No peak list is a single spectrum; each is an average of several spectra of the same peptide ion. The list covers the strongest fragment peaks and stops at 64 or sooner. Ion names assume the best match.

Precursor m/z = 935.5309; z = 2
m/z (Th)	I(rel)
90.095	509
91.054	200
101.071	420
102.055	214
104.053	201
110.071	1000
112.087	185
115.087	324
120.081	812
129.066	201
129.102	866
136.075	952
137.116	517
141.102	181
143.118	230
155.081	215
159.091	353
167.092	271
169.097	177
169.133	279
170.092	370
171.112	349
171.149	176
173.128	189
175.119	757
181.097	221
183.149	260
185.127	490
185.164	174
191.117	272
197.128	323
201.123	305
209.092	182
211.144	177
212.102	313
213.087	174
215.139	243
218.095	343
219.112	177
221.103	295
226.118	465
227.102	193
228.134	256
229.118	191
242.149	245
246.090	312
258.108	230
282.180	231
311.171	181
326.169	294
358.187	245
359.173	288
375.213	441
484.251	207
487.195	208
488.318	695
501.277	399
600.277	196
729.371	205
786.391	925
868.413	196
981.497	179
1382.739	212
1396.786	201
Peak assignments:
m/z 175.119: y1+ +R
m/z 488.318: y4+ +LTV
m/z 1396.786: y13+
m/z 219.112: b2+ +AF
m/z 375.213: b3+ +R
m/z 1382.739: b13+
m/z 358.187: b3-NH3+
m/z 191.117: a2+
m/z 112.087: Imm-R-NH3
m/z 120.081: Imm-F
Candidates:
#1 AFRVPTPNVSVVDLTVR [90%]
Bond coverage: 5 of 16
Protein: Glyceraldehyde-3-phosphate dehydrogenase A (gapA, P0A9B2)

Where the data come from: The biological source of the sample is Escherichia coli. Which fragmentation method? HCD.